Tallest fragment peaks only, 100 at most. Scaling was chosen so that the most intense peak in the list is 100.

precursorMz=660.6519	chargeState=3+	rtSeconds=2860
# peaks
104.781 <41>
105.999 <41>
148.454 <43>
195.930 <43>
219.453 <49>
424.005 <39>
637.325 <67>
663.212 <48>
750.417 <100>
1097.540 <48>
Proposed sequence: VFETTAAYDTMISDFLR, probability 0.60 / anything else, probability 0.40
Neutral mass: 1978.934 Da
Labelled peaks: {"750.417": "y6+", "637.325": "y5+", "1097.540": "y9+"}

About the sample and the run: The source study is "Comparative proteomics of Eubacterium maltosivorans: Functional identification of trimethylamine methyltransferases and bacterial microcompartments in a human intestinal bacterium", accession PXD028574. Sampled organism(s): Eubacterium maltosivorans. Recorded for this sample: material: cells; medium: basal medium with 2.5 g/L peptone and 2.5 g/L yeast extract; time: late exponential phase. The protease used was trypsin. Run on Orbitrap Exploris 480, fragmented with HCD.